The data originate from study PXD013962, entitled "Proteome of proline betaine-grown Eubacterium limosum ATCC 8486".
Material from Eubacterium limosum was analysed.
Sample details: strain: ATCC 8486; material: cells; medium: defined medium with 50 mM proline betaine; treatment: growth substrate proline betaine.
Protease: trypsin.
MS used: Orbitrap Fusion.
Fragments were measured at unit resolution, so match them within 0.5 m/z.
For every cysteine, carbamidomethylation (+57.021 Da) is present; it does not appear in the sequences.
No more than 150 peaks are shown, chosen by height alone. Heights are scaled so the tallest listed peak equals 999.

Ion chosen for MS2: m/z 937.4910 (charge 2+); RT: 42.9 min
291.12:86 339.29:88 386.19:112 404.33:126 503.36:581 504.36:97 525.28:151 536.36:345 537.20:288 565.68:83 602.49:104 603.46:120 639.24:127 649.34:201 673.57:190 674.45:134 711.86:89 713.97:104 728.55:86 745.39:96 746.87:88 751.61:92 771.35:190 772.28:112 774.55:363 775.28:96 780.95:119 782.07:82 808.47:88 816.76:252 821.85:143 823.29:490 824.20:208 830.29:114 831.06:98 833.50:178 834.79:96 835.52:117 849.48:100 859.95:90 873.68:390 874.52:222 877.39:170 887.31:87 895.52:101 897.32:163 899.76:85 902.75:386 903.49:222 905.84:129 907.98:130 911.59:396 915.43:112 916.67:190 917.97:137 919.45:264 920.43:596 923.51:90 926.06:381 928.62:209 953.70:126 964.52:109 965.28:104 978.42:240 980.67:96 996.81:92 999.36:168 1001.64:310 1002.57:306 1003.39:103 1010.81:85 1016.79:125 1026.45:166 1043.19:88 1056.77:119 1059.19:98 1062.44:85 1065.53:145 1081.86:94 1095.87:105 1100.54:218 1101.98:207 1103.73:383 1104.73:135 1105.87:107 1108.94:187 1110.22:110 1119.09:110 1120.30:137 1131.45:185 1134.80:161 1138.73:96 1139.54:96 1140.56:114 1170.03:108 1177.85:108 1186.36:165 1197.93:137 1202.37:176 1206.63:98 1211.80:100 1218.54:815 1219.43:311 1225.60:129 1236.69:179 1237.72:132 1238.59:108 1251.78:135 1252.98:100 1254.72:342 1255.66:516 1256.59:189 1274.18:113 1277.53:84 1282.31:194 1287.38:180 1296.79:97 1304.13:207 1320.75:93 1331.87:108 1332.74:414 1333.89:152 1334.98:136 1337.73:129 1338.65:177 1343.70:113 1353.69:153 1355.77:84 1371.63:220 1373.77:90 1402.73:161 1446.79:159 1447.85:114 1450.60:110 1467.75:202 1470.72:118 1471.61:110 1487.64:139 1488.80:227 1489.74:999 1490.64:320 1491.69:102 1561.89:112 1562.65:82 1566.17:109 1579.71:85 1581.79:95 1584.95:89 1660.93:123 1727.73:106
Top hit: ELANDLDTEVTAVVLGSK (99%)
Theoretical neutral mass: 1872.9680 Da
Explained intensity: 28%
Observed mass: 1872.967 Da
Ion assignments: y12 at 1218.54; y5 at 503.36; b12-NH3 at 1255.66; y9 at 873.68; y11 at 1103.73; y8 at 774.55; b12-H2O at 1254.72; y12 isotope at 1219.43; b9 at 1001.64; y9 isotope at 874.52; b13 at 1371.63; b10 at 1100.54; precursor-H2O++ at 928.62; y7 at 673.57; b7 at 771.35; b12-NH3 isotope at 1256.59; y14 at 1446.79; b13-H2O at 1353.69; b5-H2O at 525.28; y11 isotope at 1104.73; b6-NH3 at 639.24; y4 at 404.33; b14 at 1470.72; y14 isotope at 1447.85; b7 isotope at 772.28; b14 isotope at 1471.61; y13 at 1331.87; y6 at 602.49; y5 isotope at 504.36; y3 at 291.12